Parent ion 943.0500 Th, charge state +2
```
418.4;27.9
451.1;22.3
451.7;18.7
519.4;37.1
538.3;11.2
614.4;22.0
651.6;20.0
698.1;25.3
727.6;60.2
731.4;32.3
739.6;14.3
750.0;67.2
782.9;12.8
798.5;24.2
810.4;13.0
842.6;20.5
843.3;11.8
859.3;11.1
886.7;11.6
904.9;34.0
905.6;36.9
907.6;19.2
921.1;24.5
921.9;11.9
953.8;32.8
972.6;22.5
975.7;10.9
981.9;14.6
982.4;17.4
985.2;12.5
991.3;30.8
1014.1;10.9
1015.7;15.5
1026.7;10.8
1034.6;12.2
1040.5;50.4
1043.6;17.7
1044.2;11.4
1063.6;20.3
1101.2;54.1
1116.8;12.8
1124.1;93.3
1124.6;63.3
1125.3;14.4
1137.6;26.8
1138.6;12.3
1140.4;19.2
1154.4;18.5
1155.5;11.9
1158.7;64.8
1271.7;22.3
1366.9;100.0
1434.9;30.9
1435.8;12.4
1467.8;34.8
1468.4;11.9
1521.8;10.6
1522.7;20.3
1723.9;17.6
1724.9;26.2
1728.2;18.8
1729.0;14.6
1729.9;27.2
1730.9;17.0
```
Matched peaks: y1 (451.1); y2 (614.4); y3 (727.6); y4 (842.6); y6 (1026.7); y9 (1366.9); y10 (1467.8); b1 (418.4); b2 (519.4); b4 (731.4); b6 (972.6); b7 (1043.6); b8 (1158.7); b9 (1271.7); b10 (1434.9); y7-NH3 (1137.6); a7 (1015.7); y7-NH3 iso1 (1138.6); b10 iso1 (1435.8)
Possible peptides:
1. [+304.2071]-ITPDQLADLYK[+304.2071] (prob. 0.99)
PTMs: a TMTpro tag on the N-terminus and a TMTpro tag on K11
Formula: C74[13C]14H143N15[15N]4O25
Calculated mass: 1884.0854 Da
Precursor mass error: +0.0 ppm
Bond coverage: 9 of 10
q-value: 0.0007
Specificity: one end was not made by the enzyme
Order taken from the database: P3-D4

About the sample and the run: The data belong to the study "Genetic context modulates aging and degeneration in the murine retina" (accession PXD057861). The sample comes from Mus musculus. Protein cleavage by trypsin. How were the spectra acquired? On Orbitrap Eclipse, using CID. Expect fragment mass errors of up to 0.5 m/z.